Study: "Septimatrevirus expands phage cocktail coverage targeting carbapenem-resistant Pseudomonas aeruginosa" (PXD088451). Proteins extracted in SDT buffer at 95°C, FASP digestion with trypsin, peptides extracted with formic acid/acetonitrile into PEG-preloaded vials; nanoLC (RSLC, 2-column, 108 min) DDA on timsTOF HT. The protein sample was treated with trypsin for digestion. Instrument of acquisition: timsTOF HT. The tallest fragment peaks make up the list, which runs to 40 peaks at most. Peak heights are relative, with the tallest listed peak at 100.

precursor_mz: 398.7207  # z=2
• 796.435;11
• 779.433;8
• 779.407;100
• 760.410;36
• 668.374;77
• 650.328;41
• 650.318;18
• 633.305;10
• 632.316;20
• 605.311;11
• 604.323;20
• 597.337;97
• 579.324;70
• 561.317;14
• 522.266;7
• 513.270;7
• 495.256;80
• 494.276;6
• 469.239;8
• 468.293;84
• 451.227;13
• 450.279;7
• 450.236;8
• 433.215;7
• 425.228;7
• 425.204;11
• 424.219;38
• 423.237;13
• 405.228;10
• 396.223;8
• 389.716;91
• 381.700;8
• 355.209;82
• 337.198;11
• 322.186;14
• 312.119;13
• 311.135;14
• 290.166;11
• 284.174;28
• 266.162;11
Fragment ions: 284.174: y2 +HK, 355.209: y3 +A, 468.293: y4 +L, 597.337: y5 +E, 668.374: y6 +A, 513.270: b5, 650.328: b6 +H, 266.162: y2-H2O, 337.198: y3-H2O, 579.324: y5-H2O, 290.166: y5-H2O++, 311.135: b3-H2O, 312.119: b3-NH3, 424.219: b4-H2O, 425.204: b4-NH3, 495.256: b5-H2O, 632.316: b6-H2O, 633.305: b6-NH3, 389.716: prec-H2O++, 796.435: prec, 322.186: int. LAH
Top candidate: QAELAHK (secure, 99%)
Chemical formula: C34H57N11O11
Mass error: +3.7 ppm
Intensity explained: 73%
Bond coverage: 6 of 6
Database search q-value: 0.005
Order not shown by the fragments: none